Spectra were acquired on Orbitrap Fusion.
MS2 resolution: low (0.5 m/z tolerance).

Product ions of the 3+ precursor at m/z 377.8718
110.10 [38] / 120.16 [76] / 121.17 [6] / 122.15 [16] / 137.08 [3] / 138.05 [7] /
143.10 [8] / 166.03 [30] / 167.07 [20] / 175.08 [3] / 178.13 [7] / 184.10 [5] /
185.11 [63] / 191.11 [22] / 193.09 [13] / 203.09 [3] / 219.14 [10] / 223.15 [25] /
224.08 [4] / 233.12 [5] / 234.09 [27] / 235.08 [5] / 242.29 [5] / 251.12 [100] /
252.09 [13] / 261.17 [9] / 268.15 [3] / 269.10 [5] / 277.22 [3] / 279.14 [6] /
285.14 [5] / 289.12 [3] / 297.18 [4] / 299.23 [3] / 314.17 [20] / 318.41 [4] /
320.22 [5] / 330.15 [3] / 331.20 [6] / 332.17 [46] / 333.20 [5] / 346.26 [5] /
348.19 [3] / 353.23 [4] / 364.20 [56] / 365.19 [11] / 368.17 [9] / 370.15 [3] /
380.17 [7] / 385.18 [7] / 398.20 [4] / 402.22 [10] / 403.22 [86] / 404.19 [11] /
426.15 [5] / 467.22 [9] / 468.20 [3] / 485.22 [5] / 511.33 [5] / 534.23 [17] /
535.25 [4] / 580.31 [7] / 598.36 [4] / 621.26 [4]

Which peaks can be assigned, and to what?
mz,ion
185.11,y1 +R(+10.01)
332.17,y2 +F
403.22,y3 +A
534.23,y4 +M
621.26,y5 +S
251.12,b2 +IH
364.20,b3 +L
511.33,b4 +F
598.36,b5 +S
314.17,y2-H2O
233.12,b2-H2O
580.31,b5-H2O
223.15,a2
110.10,imm. H
120.16,imm. F
404.19,y3 isotope
535.25,y4 isotope

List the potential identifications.
IHLFSMAFR(+10.01) (confident, 99%)

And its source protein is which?
Protein unc-13 homolog D (UNC13D, Q70J99), residues 519 to 527.

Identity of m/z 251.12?
The peak at m/z 251.12 is b2: the first 2 residues (IH), charge 1+.

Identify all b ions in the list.
b2, b3, b4 and b5.

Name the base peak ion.
The peak at m/z 251.12 belongs to b2, i.e. the first 2 residues (IH), charge 1+.